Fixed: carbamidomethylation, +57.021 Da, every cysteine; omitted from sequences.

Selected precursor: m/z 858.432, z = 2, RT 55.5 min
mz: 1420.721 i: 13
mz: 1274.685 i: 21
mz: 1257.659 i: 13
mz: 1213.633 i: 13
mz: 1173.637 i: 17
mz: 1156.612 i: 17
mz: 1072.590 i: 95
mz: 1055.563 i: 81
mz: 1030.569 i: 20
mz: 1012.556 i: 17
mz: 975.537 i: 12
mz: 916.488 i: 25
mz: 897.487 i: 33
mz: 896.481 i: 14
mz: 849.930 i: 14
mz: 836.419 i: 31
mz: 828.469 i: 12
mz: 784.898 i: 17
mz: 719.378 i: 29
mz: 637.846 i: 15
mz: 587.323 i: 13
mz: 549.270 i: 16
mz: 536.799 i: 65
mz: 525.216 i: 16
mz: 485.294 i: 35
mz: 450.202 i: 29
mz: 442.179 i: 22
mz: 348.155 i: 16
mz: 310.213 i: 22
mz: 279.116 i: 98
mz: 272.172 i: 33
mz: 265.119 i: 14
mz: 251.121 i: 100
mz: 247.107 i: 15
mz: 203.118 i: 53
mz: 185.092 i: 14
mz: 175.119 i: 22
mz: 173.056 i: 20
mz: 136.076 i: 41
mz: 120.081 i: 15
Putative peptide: FMYTTPFTLEGRPR
Confidence in the match: 0.99
Alternative assignments: none close
Modifications: none; Formula: C79H118N20O21S; Monoisotopic mass: 1714.8501 Da; Share of listed intensity explained: 71%; Bonds covered: 10 of 13; From protein: Dedicator of cytokinesis protein 8 (DOCK8, Q8NF50); Observed mass: 1714.849 Da
Ions assigned:
mz,ion
120.081,imm F
136.076,imm Y
175.119,y1
247.107,internal YT-18
251.121,a2
265.119,internal YT
272.172,y2
279.116,b2
442.179,b3
485.294,y4
525.216,b4-18
536.799,y9^2
587.323,y10^2
637.846,y11^2
719.378,y12^2
784.898,y13^2
828.469,y7
975.537,y8
1055.563,y9-17
1072.590,y9
1156.612,y10-17
1173.637,y10
1257.659,y11-17
1274.685,y11
1420.721,y12-17

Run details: The sample material stems from Homo sapiens. Recorded for this sample: clinical group: histologically normal; time: adult; material: CD4+ T cells; extract: basic reversed-phase peptide fractionation; method: basic reversed-phase fractionation, LTQ Orbitrap Elite; fraction: 03. The sample was digested using trypsin. Peptide fragmentation: HCD.